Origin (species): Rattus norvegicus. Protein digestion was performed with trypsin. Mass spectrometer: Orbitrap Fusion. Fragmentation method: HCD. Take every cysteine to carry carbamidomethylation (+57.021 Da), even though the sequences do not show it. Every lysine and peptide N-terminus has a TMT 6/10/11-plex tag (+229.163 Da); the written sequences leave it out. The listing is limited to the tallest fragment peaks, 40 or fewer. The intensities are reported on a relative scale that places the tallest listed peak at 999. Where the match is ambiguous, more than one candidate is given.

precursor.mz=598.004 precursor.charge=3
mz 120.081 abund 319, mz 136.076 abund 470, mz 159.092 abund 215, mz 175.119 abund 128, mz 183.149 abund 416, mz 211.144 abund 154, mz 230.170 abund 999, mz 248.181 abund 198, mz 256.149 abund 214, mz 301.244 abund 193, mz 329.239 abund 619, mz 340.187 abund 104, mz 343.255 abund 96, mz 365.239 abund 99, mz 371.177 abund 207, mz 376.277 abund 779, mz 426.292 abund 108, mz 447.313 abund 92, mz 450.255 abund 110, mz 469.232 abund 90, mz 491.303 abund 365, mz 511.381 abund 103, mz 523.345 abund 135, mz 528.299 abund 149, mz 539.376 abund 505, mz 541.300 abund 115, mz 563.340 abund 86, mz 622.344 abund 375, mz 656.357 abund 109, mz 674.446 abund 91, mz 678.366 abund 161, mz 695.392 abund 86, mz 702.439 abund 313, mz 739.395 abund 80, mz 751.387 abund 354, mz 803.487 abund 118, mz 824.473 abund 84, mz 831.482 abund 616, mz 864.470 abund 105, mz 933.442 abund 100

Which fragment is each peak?
y1: 376.277
y2: 491.303
y3: 622.344
y4: 751.387
y5: 864.470
b1: 329.239
b2: 426.292
b3: 539.376
b4: 702.439
b5: 831.482
a1: 301.244
a3: 511.381
a4: 674.446
a5: 803.487
internal PI-CO: 183.149
internal PI: 211.144
internal EPL: 340.187
internal EPLE: 469.232
Y immonium: 136.076
tag ion: 230.170

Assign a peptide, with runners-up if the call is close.
VPIYEPLEMDK (prob. 99%)

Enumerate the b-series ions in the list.
b1, b2, b3, b4 and b5.

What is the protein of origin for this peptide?
5'-nucleotidase (Nt5e, P21588), residues 483 to 493.

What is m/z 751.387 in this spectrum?
The annotation at m/z 751.387 is y4, which stands for the last 4 residues (EMDK), charge 1+.

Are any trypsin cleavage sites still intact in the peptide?
None were missed.